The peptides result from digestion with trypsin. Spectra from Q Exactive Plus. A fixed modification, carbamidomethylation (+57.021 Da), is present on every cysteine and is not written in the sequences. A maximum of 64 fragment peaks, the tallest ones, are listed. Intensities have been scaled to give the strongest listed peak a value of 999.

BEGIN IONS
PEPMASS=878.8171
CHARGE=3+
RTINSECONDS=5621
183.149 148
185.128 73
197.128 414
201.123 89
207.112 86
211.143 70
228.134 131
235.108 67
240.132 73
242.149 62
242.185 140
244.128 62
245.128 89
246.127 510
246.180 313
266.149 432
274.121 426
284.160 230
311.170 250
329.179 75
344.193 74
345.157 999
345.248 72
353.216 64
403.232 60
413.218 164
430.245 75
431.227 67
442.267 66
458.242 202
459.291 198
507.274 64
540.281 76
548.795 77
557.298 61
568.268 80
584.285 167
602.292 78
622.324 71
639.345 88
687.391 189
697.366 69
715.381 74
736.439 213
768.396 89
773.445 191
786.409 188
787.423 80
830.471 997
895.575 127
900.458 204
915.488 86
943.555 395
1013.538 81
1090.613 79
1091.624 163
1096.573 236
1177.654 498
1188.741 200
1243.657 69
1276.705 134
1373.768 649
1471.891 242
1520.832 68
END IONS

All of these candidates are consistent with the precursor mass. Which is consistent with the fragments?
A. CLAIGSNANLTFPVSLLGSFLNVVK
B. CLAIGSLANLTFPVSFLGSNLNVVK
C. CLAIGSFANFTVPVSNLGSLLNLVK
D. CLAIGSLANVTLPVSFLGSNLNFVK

Best fit: B
b and y ions matched in the spectrum: 7 for A, 20 for B, 6 for C and 9 for D.

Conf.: near certain
Peak annotations:
246.180,y2
345.248,y3
459.291,y4
773.445,y7
830.471,y8
943.555,y9
1090.613,y10
1177.654,y11
1276.705,y12
1373.768,y13
687.391,y13++
1520.832,y14
274.121,b2
345.157,b3
458.242,b4
602.292,b6
715.381,b7
786.409,b8
900.458,b9
1013.538,b10
442.267,y4-NH3
584.285,b6-H2O
697.366,b7-H2O
768.396,b8-H2O
1096.573,b11-H2O
1243.657,b12-H2O
246.127,a2
430.245,a4
185.128,LA internal
197.128,PV internal
201.123,SL internal
207.112,SF-CO internal
228.134,NL internal
235.108,SF internal
242.149,AIG internal
245.128,FP internal
266.149,PVS-H2O internal
284.160,PVS internal
311.170,NLT-H2O internal
329.179,NLT internal
344.193,FPV internal
431.227,FPVS internal